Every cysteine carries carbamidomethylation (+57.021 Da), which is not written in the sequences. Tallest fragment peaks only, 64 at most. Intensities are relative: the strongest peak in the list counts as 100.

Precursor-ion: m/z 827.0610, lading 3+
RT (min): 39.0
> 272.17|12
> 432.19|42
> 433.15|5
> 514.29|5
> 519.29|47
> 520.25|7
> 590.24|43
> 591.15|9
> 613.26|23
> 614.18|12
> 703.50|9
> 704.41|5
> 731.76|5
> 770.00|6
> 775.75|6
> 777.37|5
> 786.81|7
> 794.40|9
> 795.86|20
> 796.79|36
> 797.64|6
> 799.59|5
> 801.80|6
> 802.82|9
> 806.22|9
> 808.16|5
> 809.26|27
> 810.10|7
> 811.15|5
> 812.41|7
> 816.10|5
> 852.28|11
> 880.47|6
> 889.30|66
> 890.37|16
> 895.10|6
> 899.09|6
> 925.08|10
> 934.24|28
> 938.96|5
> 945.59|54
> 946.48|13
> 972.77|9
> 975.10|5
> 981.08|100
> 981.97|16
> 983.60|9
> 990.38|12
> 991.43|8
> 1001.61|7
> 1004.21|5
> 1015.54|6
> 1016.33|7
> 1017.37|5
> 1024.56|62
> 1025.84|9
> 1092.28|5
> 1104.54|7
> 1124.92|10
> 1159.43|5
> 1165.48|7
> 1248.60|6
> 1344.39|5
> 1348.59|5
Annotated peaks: 432.19: y3 +CPR, 519.29: y4 +S, 590.24: y5 +A, 703.50: y6 +L, 852.28: y15++, 934.24: y16++ +Y, 983.60: y17++ +V, 514.29: b5, 613.26: b6 +V, 990.38: b9 +YIT, 1248.60: b11 +EE, 945.59: b17++, 981.08: b18++ +A, 1024.56: b19++ +S, 925.08: y16-H2O++, 1015.54: b19-H2O++, 272.17: y2 or b3, 795.86: y14++ or b14++, 889.30: y8 or b8, 433.15: y3 isotope, 520.25: y4 isotope, 591.15: y5 isotope, 614.18: b6 isotope, 704.41: y6 isotope, 991.43: b9 isotope
Best match: VDGELVYITEEQVDDALASCPR (confident, 99%)
PTMs: only the fixed ones
Molecular formula: C105H167N27O40S
Precursor error: +1.1 ppm
Share of listed intensity explained: 65%
Cleavages seen: 9 of 21
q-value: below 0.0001
Precursor neutral mass: 2478.161 Da

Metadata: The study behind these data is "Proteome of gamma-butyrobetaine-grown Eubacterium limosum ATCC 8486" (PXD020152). Sample organism: Eubacterium limosum. Digestion of the proteins employed trypsin. Acquired on Orbitrap Fusion. Fragment masses are of low resolution, good to about 0.5 m/z.